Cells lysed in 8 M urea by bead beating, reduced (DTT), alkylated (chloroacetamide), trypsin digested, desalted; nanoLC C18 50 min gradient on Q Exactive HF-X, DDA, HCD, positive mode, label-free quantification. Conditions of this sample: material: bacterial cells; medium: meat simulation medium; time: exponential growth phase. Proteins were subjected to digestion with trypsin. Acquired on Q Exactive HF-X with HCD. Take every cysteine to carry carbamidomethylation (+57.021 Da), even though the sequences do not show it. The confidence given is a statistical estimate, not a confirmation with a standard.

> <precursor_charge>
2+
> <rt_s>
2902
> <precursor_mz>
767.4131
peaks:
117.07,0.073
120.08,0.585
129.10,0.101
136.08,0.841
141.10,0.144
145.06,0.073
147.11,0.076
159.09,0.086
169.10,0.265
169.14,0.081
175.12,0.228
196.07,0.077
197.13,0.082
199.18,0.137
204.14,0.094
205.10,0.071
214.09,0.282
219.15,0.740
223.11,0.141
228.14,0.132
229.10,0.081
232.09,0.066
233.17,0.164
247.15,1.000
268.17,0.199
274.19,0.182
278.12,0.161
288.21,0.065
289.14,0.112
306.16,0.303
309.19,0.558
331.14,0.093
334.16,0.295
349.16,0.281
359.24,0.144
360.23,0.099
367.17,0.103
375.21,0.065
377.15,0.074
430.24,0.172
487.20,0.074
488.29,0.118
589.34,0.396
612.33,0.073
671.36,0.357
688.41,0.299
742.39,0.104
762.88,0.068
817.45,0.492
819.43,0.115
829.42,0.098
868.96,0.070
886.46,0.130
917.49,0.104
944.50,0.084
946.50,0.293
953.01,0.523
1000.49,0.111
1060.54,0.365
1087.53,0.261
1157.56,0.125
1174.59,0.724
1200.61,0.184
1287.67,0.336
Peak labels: {"y1": 175.12, "y2": 288.21, "y3": 359.24, "y4": 488.29, "y5": 589.34, "y6": 688.41, "y7": 817.45, "y8": 946.50, "y9": 1060.54, "y10": 1174.59, "y11": 1287.67, "b2": 247.15, "b3": 360.23, "b10-H2O": 1157.56, "a2": 219.15, "internal IN": 228.14, "internal NN": 229.10, "internal FIN": 375.21, "Imm-F": 120.08}
Peptide call: VFINNEEVTEAIR (confident)
Molecular formula: C67H108N18O23 | Precursor error: +18.4 ppm | Matched intensity: 45% | Cleavages seen: 11 of 12 | Organism: Carnobacterium divergens
Probably mixed in: WFLSNGSAPGQDVR/2 at m/z 767.39, with y2 274.19, b2 334.16, y6 671.36, y7 742.39, y8 829.42, y10 1000.49, y11 1087.53, y12 1200.61